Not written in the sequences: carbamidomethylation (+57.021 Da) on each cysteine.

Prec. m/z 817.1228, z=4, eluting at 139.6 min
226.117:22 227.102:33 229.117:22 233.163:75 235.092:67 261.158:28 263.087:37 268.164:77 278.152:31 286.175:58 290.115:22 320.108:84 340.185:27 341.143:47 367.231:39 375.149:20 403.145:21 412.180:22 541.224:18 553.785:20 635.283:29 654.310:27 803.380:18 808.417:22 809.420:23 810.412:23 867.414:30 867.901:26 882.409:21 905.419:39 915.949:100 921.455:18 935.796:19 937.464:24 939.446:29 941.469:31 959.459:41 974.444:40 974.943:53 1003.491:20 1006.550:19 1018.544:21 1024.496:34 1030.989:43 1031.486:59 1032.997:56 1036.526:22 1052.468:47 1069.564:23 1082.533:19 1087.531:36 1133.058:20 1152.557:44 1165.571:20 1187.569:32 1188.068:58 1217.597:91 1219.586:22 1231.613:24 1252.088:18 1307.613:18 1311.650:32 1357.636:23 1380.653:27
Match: MMGMTPNEAELIDVESHYPTDRIPMEMK
Match confidence: strong
Other candidates: none in contention
Modified residues: none
Elemental formula: C138H221N35O46S5
Precursor error: -0.4 ppm
Explained intensity: 40%
Cleavages seen: 12 of 27
Protein: Rho guanine nucleotide exchange factor (GEF) 1 (arhgef1, A0A671WCT3)
Residues: 209-236
Observed mass: 3264.462 Da
Order not fixed by the main ion series: M4-T5, P6-N7, A9-E10, D13-H17, P19-I23, P24-E26, M27-K28
Fragment matches: a2 = 235.092, b2 = 263.087, y2 = 278.152, int(GMT) = 290.115, b3 = 320.108, int(PNE) = 341.143, int(PNEA) = 412.180, int(PNEAE) = 541.224, y5 = 635.283, y23+++ = 905.419, y16++ = 974.444, y16++ isotope = 974.943, y17++ = 1030.989, y17++ isotope = 1031.486, y18++ = 1087.531, y20++ = 1187.569, y20++ isotope = 1188.068, y10 = 1217.597, y21++ = 1252.088, y23++ = 1357.636, y11 = 1380.653
Probably co-isolated: AITVFSPDGHLFQVEYAQEAVK, 3+, precursor 817.09. Ions: b3 = 286.175, y7 = 808.417, y9 = 1036.526, y11 = 1311.650

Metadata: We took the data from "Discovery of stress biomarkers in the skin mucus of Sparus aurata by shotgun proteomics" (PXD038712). The sample derives from Sparus aurata. Conditions of this sample: material: skin mucus; treatment: repeated net-handling. The sample was digested using trypsin. The instrument in this experiment was Q Exactive.